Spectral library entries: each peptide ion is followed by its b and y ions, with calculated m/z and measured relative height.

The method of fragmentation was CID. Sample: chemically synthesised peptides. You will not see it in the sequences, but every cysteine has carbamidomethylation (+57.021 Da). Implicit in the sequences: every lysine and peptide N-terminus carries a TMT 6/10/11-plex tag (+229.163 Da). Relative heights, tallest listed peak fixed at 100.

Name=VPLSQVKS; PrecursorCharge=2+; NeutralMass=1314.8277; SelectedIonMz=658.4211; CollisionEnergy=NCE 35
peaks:
329.239 -> 41 <b1>;
426.291 -> 1 <b2>;
463.308 -> 7 <y2>;
494.305 -> 8 <y7 2+>;
539.375 -> 3 <b3>;
562.376 -> 3 <y3>;
605.900 -> 13 <b7 2+>;
626.407 -> 11 <b4>;
690.435 -> 3 <y4>;
754.466 -> 3 <b5>;
777.467 -> 6 <y5>;
853.534 -> 2 <b6>;
890.551 -> 2 <y6>;
987.604 -> 100 <y7>

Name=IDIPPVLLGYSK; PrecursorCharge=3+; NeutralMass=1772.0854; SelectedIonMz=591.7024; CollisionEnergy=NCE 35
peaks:
313.689 -> 9 <y3 2+>;
376.276 -> 100 <y1>;
398.742 -> 11 <y5 2+>;
455.284 -> 9 <y6 2+>;
458.281 -> 2 <b2>;
463.308 -> 74 <y2>;
504.818 -> 4 <y7 2+>;
553.345 -> 6 <y8 2+>;
571.365 -> 15 <b3>;
626.371 -> 57 <y3>;
683.393 -> 72 <y4>;
765.471 -> 6 <b5>;
796.477 -> 4 <y5>;
864.539 -> 19 <b6>;
977.623 -> 23 <b7>;
1147.729 -> 2 <b9>

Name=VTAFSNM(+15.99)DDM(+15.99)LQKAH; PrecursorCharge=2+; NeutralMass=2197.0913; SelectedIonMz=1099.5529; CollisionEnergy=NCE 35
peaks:
501.323 -> 9 <b3>;
648.392 -> 18 <b4>;
849.467 -> 9 <b6>;
972.550 -> 27 <y6>;
986.500 -> 36 <b13 2+>;
1022.018 -> 100 <b14 2+>;
1087.577 -> 9 <y7>;
1111.529 -> 18 <b8>;
1226.556 -> 27 <b9>;
1550.714 -> 9 <y11>

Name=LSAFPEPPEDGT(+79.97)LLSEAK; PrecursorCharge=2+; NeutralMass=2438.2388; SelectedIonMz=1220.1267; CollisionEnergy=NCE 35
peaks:
343.254 -> 2 <b1>;
376.276 -> 11 <y1>;
430.286 -> 11 <b2>;
447.313 -> 9 <y2>;
501.323 -> 24 <b3>;
576.355 -> 6 <y3>;
621.813 -> 8 <y9 2+>;
648.392 -> 62 <b4>;
663.387 -> 17 <y4>;
686.334 -> 2 <y10 2+>;
734.860 -> 12 <y11 2+>;
745.445 -> 6 <b5>;
776.472 -> 20 <y5>;
783.387 -> 8 <y12 2+>;
847.908 -> 14 <y13 2+>;
874.487 -> 100 <b6>;
889.556 -> 39 <y6>;
896.434 -> 8 <y14 2+>;
969.969 -> 8 <y15 2+>;
971.540 -> 10 <b7>;
1005.487 -> 5 <y16 2+>;
1049.003 -> 9 <y17 2+>;
1068.593 -> 5 <b8>;
1070.570 -> 9 <y7>;
1127.591 -> 40 <y8>;
1197.635 -> 27 <b9>;
1242.618 -> 6 <y9>;
1312.662 -> 51 <b10>;
1369.684 -> 2 <b11>;
1371.661 -> 3 <y10>;
1468.713 -> 26 <y11>;
1565.766 -> 48 <y12>;
1694.809 -> 17 <y13>;
1776.866 -> 5 <b14>;
1791.861 -> 20 <y14>;
1938.930 -> 3 <y15>;
1992.940 -> 2 <b16>

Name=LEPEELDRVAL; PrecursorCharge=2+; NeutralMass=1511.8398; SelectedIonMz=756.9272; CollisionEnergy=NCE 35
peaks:
343.254 -> 24 <b1>;
458.309 -> 49 <y4>;
472.297 -> 71 <b2>;
569.350 -> 3 <b3>;
573.336 -> 5 <y5>;
585.804 -> 4 <y10 2+>;
606.327 -> 49 <b8 2+>;
655.861 -> 13 <b9 2+>;
686.420 -> 23 <y6>;
691.380 -> 32 <b10 2+>;
698.392 -> 24 <b4>;
815.462 -> 21 <y7>;
827.435 -> 34 <b5>;
940.519 -> 12 <b6>;
944.505 -> 2 <y8>;
1041.557 -> 100 <y9>;
1055.546 -> 53 <b7>;
1170.600 -> 23 <y10>

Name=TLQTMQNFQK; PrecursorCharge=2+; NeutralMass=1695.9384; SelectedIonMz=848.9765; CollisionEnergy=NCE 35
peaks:
331.218 -> 48 <b1>;
376.276 -> 72 <y1>;
444.302 -> 54 <b2>;
447.256 -> 22 <y5 2+>;
504.334 -> 45 <y2>;
512.776 -> 1 <y6 2+>;
572.361 -> 85 <b3>;
627.329 -> 2 <y8 2+>;
651.403 -> 52 <y3>;
673.408 -> 60 <b4>;
683.871 -> 6 <y9 2+>;
765.446 -> 84 <y4>;
804.449 -> 61 <b5>;
893.504 -> 66 <y5>;
932.507 -> 59 <b6>;
1024.545 -> 66 <y6>;
1046.550 -> 49 <b7>;
1125.592 -> 100 <y7>;
1193.619 -> 38 <b8>;
1253.651 -> 65 <y8>;
1321.677 -> 52 <b9>;
1366.735 -> 54 <y9>

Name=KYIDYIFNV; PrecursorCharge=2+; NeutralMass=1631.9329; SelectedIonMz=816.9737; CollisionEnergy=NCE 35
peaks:
379.198 -> 2 <y3>;
489.805 -> 35 <b4 2+>;
571.337 -> 19 <b5 2+>;
587.428 -> 2 <b1>;
627.879 -> 47 <b6 2+>;
655.345 -> 2 <y5>;
701.413 -> 40 <b7 2+>;
750.491 -> 2 <b2>;
758.434 -> 100 <b8 2+>;
863.576 -> 3 <b3>;
978.602 -> 8 <b4>;
1141.666 -> 4 <b5>;
1254.750 -> 8 <b6>;
1401.818 -> 3 <b7>

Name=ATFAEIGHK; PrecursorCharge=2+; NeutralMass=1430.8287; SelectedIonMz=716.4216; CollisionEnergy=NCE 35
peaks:
301.207 -> 15 <b1>;
342.224 -> 3 <y4 2+>;
376.276 -> 99 <y1>;
402.255 -> 17 <b2>;
406.745 -> 1 <y5 2+>;
513.335 -> 37 <y2>;
515.798 -> 5 <y7 2+>;
528.787 -> 7 <b8 2+>;
549.323 -> 27 <b3>;
566.322 -> 23 <y8 2+>;
570.356 -> 70 <y3>;
620.361 -> 35 <b4>;
683.440 -> 100 <y4>;
749.403 -> 72 <b5>;
812.483 -> 25 <y5>;
862.487 -> 39 <b6>;
883.520 -> 30 <y6>;
919.509 -> 38 <b7>;
1030.588 -> 20 <y7>;
1056.568 -> 40 <b8>;
1131.636 -> 23 <y8>

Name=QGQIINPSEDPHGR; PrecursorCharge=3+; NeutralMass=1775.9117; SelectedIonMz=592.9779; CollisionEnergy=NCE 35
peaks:
185.103 -> 1 <y3 2+>;
232.140 -> 4 <y2>;
233.630 -> 9 <y4 2+>;
291.143 -> 1 <y5 2+>;
358.229 -> 2 <b1>;
369.199 -> 2 <y3>;
415.250 -> 2 <b2>;
466.252 -> 29 <y4>;
543.309 -> 40 <b3>;
561.270 -> 7 <y10 2+>;
581.279 -> 22 <y5>;
656.393 -> 100 <b4>;
710.322 -> 15 <y6>;
769.477 -> 47 <b5>;
773.397 -> 5 <b12 2+>;
797.354 -> 9 <y7>;
801.907 -> 4 <b13 2+>;
883.520 -> 43 <b6>;
894.406 -> 64 <y8>;
1008.449 -> 28 <y9>;
1121.533 -> 1 <y10>;
1311.674 -> 4 <b10>